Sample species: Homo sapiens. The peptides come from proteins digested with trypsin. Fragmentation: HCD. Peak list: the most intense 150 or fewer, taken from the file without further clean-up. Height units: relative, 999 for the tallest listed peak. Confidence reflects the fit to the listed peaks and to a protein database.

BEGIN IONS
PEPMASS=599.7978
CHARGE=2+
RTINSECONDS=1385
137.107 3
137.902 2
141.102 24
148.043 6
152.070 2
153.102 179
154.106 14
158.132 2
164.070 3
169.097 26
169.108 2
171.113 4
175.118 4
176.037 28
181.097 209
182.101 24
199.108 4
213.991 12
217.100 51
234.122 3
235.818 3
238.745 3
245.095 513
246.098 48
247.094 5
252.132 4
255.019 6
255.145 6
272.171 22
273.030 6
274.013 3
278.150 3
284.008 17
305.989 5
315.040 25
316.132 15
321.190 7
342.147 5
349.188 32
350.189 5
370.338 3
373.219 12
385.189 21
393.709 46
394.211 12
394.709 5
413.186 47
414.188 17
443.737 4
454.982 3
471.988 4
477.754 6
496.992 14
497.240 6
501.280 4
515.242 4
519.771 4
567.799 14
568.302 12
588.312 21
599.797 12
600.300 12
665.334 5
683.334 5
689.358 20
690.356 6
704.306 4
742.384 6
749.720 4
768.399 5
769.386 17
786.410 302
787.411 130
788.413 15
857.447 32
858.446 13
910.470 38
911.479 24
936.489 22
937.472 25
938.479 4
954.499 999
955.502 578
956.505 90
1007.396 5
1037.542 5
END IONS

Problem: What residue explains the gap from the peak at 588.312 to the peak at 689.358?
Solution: Gap of 101.046 observed, consistent with residue mass 101.048 for threonine (T).

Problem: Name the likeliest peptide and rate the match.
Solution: PM(ox)PAPTSQTPR - confident, 99%

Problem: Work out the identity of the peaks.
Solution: 141.102 PA-CO internal, 169.097 PA internal, 171.113 PT-CO internal, 175.118 y1, 181.097 b2-CH4SO, 182.101 b2-CH4SO isotope, 199.108 PT internal, 217.100 a2, 245.095 b2, 246.098 b2 isotope, 255.145 y2-NH3, 272.171 y2, 278.150 b3-CH4SO, 316.132 M(ox)PA internal, 342.147 b3, 349.188 b4-CH4SO, 350.189 b4-CH4SO isotope, 373.219 y3, 385.189 a4, 393.709 y7++, 394.211 y7++ isotope, 394.709 y7++ 2nd isotope, 413.186 b4, 414.188 b4 isotope, 477.754 y9++, 501.280 y4, 515.242 PTSQT internal, 567.799 precursor-CH4SO++, 568.302 precursor-CH4SO++ isotope, 588.312 y5, 599.797 precursor++, 600.300 precursor++ isotope, 689.358 y6, 690.356 y6 isotope, 768.399 y7-H2O, 769.386 y7-NH3, 786.410 y7, 787.411 y7 isotope, 788.413 y7 2nd isotope, 857.447 y8, 858.446 y8 isotope, 936.489 y9-H2O, 937.472 y9-NH3, 938.479 y9-NH3 isotope, 954.499 y9, 955.502 y9 isotope, 956.505 y9 2nd isotope, 1037.542 y10-CH4SO

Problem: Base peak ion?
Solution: The ion at m/z 954.499 is y9, corresponding to the last 9 residues (PAPTSQTPR), charge 1+.

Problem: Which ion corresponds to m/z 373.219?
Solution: The m/z 373.219 peak is y3, meaning the last 3 residues (TPR), charge 1+.